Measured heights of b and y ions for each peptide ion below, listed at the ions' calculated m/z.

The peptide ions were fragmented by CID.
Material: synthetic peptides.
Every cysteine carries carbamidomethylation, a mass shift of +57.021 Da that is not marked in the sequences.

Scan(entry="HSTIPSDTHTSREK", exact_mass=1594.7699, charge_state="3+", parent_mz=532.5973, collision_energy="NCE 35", mass_to_charge=np.array([163.577, 220.119, 225.098, 276.155, 310.672, 312.161, 326.146, 379.201, 420.198, 429.725, 432.257, 439.230, 487.239, 488.728, 519.289, 536.283, 579.281, 620.336, 635.823, 660.818, 686.347, 725.339, 729.863, 738.342, 757.395, 839.389, 858.443, 1060.502, 1157.555]), height=np.array([1, 1, 12, 1, 2, 1, 1, 6, 3, 100, 3, 11, 7, 41, 14, 2, 34, 24, 14, 11, 35, 27, 58, 43, 4, 6, 4, 1, 3]), annotation=["b3++", "b4++", "b2+", "y2+", "y5++", "b6++", "b3+", "y6++", "b8++", "y7++", "y3+", "b4+", "y8++", "b9++", "y4+", "b5+", "y10++", "y5+", "y11++", "b12++", "y12++", "b13++", "y13++", "b7+", "y6+", "b8+", "y7+", "y9+", "y10+"])

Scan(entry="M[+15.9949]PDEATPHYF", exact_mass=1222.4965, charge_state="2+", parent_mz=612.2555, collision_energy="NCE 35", mass_to_charge=np.array([245.095, 329.150, 360.122, 368.177, 432.698, 448.184, 466.208, 489.165, 490.211, 529.716, 538.738, 560.202, 563.261, 661.250, 664.309, 735.346, 758.303, 864.389, 895.361, 979.416, 1058.425, 1076.468]), height=np.array([9, 26, 5, 1, 1, 97, 22, 17, 4, 100, 15, 26, 84, 21, 32, 19, 3, 16, 33, 25, 2, 8]), annotation=["b2+", "y2+", "b3+", "y6++", "y7++", "b8++", "y3+", "b4+", "y8++", "b9++", "y9++", "b5+", "y4+", "b6+", "y5+", "y6+", "b7+", "y7+", "b8+", "y8+", "b9+", "y9+"])

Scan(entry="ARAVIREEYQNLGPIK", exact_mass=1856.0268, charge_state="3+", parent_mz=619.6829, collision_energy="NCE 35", mass_to_charge=np.array([228.146, 256.171, 260.197, 299.183, 334.222, 357.250, 385.232, 398.251, 398.743, 414.271, 463.264, 466.764, 511.335, 527.355, 531.285, 544.796, 595.806, 608.825, 641.398, 665.847, 667.436, 673.857, 722.389, 730.399, 750.900, 769.457, 779.933, 796.479, 799.426, 815.452, 855.968, 925.521, 932.520, 1061.563, 1190.605, 1216.643, 1330.686, 1459.790]), height=np.array([1, 1, 1, 1, 2, 5, 1, 3, 3, 9, 10, 1, 2, 3, 1, 4, 1, 9, 3, 33, 1, 1, 16, 3, 100, 2, 3, 1, 6, 19, 61, 1, 6, 1, 1, 1, 1, 1]), annotation=["b2+", "b5++", "y2+", "b3+", "b6++", "y3+", "y7++", "b4+", "b7++", "y4+", "b8++", "y8++", "b5+", "y5+", "y9++", "b9++", "y10++", "b10++", "y6+", "b11++", "b6+", "y11++", "b12++", "y12++", "b13++", "y7+", "y13++", "b7+", "b14++", "y14++", "b15++", "b8+", "y8+", "y9+", "y10+", "b10+", "b11+", "y12+"])

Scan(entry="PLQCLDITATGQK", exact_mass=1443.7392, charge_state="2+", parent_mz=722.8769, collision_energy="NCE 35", mass_to_charge=np.array([211.144, 275.171, 332.193, 339.203, 417.222, 433.241, 473.764, 499.233, 504.278, 553.779, 605.325, 612.317, 617.808, 674.350, 718.409, 727.344, 833.436, 840.428, 941.476, 946.520, 1012.513, 1106.551, 1113.561, 1170.582, 1234.610, 1298.641, 1347.694]), height=np.array([6, 1, 13, 34, 1, 18, 1, 14, 30, 4, 62, 17, 41, 11, 4, 5, 82, 20, 9, 47, 4, 100, 9, 2, 37, 7, 5]), annotation=["b2+", "y2+", "y3+", "b3+", "y8++", "y4+", "y9++", "b4+", "y5+", "y10++", "y6+", "b5+", "y11++", "y12++", "y7+", "b6+", "y8+", "b7+", "b8+", "y9+", "b9+", "y10+", "b10+", "b11+", "y11+", "b12+", "y12+"])

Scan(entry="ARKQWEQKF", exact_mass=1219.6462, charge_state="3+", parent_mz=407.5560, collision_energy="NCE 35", mass_to_charge=np.array([166.086, 228.146, 242.653, 276.145, 294.181, 335.693, 356.240, 369.184, 400.214, 422.240, 433.214, 464.243, 484.299, 497.261, 528.291, 551.282, 575.312, 670.378, 737.362, 799.421, 865.420, 927.480]), height=np.array([24, 3, 3, 1, 3, 7, 12, 4, 10, 5, 1, 9, 5, 3, 100, 4, 1, 1, 4, 2, 1, 4]), annotation=["y1+", "b2+", "b4++", "y4++", "y2+", "b5++", "b3+", "y5++", "b6++", "y3+", "y6++", "b7++", "b4+", "y7++", "b8++", "y4+", "y8++", "b5+", "y5+", "b6+", "y6+", "b7+"])

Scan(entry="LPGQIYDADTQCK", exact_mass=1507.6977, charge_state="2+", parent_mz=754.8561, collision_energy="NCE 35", mass_to_charge=np.array([211.144, 268.166, 307.143, 396.224, 419.174, 435.202, 500.706, 509.308, 536.250, 557.248, 621.277, 649.788, 651.277, 672.372, 698.314, 722.314, 787.398, 837.341, 858.436, 973.463, 1000.404, 1074.510, 1113.488, 1202.569, 1241.547, 1298.568, 1362.599, 1395.621]), height=np.array([1, 1, 10, 21, 1, 3, 1, 16, 50, 1, 1, 2, 14, 6, 96, 36, 20, 33, 4, 38, 100, 3, 48, 8, 4, 27, 3, 2]), annotation=["b2+", "b3+", "y2+", "b4+", "y7++", "y3+", "y8++", "b5+", "y4+", "y9++", "y10++", "y11++", "y5+", "b6+", "y12++", "y6+", "b7+", "y7+", "b8+", "b9+", "y8+", "b10+", "y9+", "b11+", "y10+", "y11+", "b12+", "y12+"])

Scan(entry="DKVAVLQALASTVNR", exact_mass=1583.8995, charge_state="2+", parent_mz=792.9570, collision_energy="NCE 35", mass_to_charge=np.array([244.129, 289.162, 343.198, 377.727, 388.230, 413.245, 414.235, 416.238, 480.267, 489.278, 505.306, 513.303, 576.310, 586.343, 599.346, 626.387, 647.347, 671.396, 735.444, 754.446, 760.431, 825.483, 831.468, 938.567, 959.527, 1009.604, 1072.611, 1096.636, 1171.679, 1197.684, 1242.716, 1296.752, 1341.785, 1410.795]), height=np.array([2, 2, 5, 1, 3, 1, 7, 1, 1, 12, 12, 14, 35, 1, 1, 16, 39, 1, 100, 12, 46, 12, 40, 20, 46, 21, 62, 8, 17, 2, 23, 2, 8, 2]), annotation=["b2+", "y2+", "b3+", "b7++", "y3+", "b8++", "b4+", "y8++", "y9++", "y4+", "b10++", "b5+", "y5+", "y11++", "b12++", "b6+", "y6+", "y13++", "y14++", "b7+", "y7+", "b8+", "y8+", "b9+", "y9+", "b10+", "y10+", "b11+", "y11+", "b12+", "y12+", "b13+", "y13+", "b14+"])

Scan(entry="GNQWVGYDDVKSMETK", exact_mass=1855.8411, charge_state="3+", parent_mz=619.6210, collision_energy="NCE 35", mass_to_charge=np.array([189.105, 248.160, 298.141, 300.130, 362.189, 377.203, 411.723, 469.237, 486.210, 508.244, 526.750, 585.278, 595.276, 608.282, 636.792, 642.299, 675.310, 686.327, 723.371, 779.366, 805.351, 805.363, 822.439, 843.396, 900.417, 920.390, 937.466, 1035.417, 1052.493, 1134.485, 1262.580, 1272.578]), height=np.array([1, 3, 1, 5, 1, 3, 5, 10, 15, 2, 11, 15, 4, 47, 100, 3, 25, 84, 2, 93, 8, 8, 9, 27, 1, 1, 1, 1, 1, 1, 1, 1]), annotation=["y3++", "y2+", "y5++", "b3+", "y6++", "y3+", "y7++", "y8++", "b4+", "y4+", "y9++", "b5+", "y5+", "y10++", "y11++", "b6+", "b12++", "y12++", "y6+", "y13++", "b14++", "b7+", "y7+", "y14++", "y15++", "b8+", "y8+", "b9+", "y9+", "b10+", "b11+", "y11+"])

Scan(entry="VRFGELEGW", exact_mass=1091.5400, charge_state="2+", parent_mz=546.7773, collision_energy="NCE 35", mass_to_charge=np.array([205.097, 256.177, 262.119, 391.161, 403.245, 416.222, 444.732, 460.267, 497.243, 504.245, 589.309, 633.288, 690.309, 702.393, 831.436, 837.378, 888.457, 993.479]), height=np.array([27, 15, 53, 9, 2, 1, 4, 4, 1, 13, 21, 3, 1, 38, 100, 27, 53, 1]), annotation=["y1+", "b2+", "y2+", "y3+", "b3+", "b7++", "b8++", "b4+", "y8++", "y4+", "b5+", "y5+", "y6+", "b6+", "b7+", "y7+", "b8+", "y8+"])